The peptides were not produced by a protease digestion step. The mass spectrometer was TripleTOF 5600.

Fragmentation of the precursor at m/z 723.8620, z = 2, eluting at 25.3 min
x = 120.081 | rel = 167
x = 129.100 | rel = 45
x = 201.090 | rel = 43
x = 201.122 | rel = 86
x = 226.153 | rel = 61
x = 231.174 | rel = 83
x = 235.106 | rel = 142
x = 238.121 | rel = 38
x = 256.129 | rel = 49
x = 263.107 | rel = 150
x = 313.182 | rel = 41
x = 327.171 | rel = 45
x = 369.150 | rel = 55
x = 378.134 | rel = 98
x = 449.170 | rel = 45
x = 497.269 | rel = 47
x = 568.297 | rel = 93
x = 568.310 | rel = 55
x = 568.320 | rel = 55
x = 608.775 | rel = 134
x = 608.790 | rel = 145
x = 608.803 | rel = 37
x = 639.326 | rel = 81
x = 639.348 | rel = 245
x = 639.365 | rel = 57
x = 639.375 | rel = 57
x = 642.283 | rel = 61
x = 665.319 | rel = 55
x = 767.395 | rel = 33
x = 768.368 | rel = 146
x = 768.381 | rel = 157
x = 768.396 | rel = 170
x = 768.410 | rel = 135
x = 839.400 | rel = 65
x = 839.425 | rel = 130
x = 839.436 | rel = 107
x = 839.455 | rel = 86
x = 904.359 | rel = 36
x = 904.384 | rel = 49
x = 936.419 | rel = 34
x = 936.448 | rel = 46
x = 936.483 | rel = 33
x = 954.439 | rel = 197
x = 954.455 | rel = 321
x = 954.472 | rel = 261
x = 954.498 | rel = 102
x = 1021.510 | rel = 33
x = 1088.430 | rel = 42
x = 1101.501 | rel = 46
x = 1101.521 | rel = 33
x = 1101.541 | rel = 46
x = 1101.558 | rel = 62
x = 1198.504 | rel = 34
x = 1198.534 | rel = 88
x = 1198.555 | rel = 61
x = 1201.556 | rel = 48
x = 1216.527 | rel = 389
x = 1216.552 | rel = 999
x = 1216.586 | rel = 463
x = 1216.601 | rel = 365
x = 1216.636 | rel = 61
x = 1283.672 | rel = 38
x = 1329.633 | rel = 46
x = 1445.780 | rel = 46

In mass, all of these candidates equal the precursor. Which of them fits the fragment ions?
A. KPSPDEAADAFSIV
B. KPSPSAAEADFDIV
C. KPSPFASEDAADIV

B, KPSPSAAEADFDIV.

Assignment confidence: 99%
Fragment matches:
| m/z | ion |
|---|---|
| 120.08 | immonium F |
| 226.15 | b2 |
| 231.17 | y2 |
| 238.12 | PSA-18 internal |
| 256.13 | PSA internal |
| 313.18 | b3 |
| 449.17 | ADFD internal |
| 497.27 | b5 |
| 568.31 | b6 |
| 608.78 | b12^2+ |
| 639.35 | b7 |
| 665.32 | b13^2+ |
| 768.40 | b8 |
| 839.43 | b9 |
| 936.45 | b10-18 |
| 954.46 | b10 |
| 1101.52 | b11 |
| 1198.53 | b12-18 |
| 1216.55 | b12 |
| 1329.63 | b13 |